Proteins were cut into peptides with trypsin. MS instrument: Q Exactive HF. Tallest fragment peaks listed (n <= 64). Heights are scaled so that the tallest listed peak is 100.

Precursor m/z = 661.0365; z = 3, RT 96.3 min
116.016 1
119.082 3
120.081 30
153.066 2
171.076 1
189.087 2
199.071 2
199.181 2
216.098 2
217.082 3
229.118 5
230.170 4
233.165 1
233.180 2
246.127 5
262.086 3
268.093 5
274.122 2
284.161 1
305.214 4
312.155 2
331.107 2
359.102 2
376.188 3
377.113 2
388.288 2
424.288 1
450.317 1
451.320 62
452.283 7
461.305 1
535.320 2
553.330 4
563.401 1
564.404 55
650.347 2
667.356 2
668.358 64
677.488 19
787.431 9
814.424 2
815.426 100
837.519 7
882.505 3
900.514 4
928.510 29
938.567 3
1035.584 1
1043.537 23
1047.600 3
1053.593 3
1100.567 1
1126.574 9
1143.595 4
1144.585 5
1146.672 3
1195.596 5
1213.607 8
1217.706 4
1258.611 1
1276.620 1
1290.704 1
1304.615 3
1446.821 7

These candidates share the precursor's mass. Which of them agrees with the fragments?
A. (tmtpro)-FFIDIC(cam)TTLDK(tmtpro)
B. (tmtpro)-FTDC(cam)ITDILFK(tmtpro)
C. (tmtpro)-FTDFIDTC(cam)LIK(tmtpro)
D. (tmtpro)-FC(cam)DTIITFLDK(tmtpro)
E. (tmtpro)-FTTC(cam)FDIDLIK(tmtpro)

C, peptide (tmtpro)-FTDFIDTC(cam)LIK(tmtpro).

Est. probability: 0.99
Identified fragments: 815.426 = b4 | 668.358 = b3 | 451.320 = y1 | 564.404 = y2 | 120.081 = F immonium | 928.510 = b5 | 1043.537 = b6 | 677.488 = y3 | 787.431 = a4 | 1126.574 = b7-H2O | 452.283 = b1 | 837.519 = y4 | 1144.585 = b7 | 246.127 = int C(cam)L-CO | 229.118 = int ID | 553.330 = b2 | 305.214 = whole tag | 900.514 = a5 | 262.086 = int TC(cam) | 217.082 = int TD | 1053.593 = y6 | 376.188 = int DFI | 1304.615 = b8 | 938.567 = y5 | 359.102 = int DTC(cam)-H2O | 650.347 = b3-H2O | 199.071 = int TD-H2O | 274.122 = int C(cam)L | 189.087 = int TD-CO | 535.320 = b2-H2O | 377.113 = int DTC(cam) | 1276.620 = a8 | 424.288 = a1 | 1035.584 = y6-H2O